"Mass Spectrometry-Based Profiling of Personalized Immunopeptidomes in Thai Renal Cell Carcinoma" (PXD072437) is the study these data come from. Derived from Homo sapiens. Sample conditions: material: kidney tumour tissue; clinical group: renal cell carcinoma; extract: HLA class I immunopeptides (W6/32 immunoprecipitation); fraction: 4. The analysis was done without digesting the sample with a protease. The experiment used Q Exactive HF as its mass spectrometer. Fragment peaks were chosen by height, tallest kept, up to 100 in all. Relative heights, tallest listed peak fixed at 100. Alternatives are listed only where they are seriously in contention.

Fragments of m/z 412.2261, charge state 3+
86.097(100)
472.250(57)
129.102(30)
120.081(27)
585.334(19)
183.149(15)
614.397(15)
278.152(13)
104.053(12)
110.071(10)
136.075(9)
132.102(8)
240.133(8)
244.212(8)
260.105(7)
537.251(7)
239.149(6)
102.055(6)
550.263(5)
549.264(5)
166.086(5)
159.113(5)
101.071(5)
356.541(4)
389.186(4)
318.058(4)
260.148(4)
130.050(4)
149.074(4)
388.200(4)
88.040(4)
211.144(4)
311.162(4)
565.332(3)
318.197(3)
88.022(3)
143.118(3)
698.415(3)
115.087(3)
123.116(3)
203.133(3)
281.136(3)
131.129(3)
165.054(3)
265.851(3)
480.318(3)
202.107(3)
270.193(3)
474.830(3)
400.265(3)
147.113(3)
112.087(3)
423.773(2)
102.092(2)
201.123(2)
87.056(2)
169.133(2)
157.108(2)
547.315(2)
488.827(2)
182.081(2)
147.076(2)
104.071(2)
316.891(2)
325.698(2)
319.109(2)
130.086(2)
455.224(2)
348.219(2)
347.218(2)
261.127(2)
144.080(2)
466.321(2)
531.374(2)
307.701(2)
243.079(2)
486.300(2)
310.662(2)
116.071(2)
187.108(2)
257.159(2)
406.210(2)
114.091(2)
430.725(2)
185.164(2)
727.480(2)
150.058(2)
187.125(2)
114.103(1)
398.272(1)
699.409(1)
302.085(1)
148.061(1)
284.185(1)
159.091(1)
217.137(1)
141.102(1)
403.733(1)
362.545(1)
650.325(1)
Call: RVTDIIMQKM [near certain, 99%]
Modifications: none | Error: -0.7 ppm | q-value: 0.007 | Neutral mass: 1233.656 Da | Stretches of unproven order: R1-D4
Fragment assignments: 86.097 Imm-L/I, 88.040 Imm-D, 101.071 Imm-Q, 104.053 Imm-M, 112.087 Imm-R-NH3, 120.081 b2-NH3++, 150.058 y1+, 201.123 int VT, 239.149 b2-NH3+, 257.159 int QK, 260.105 int MQ, 261.127 y2-NH3+, 278.152 y2+, 388.200 y3-H2O+, 389.186 y3-NH3+, 406.210 y3+, 430.725 y7-H2O++, 455.224 b4-NH3+, 472.250 b4+, 537.251 y4+, 585.334 b5+, 698.415 b6+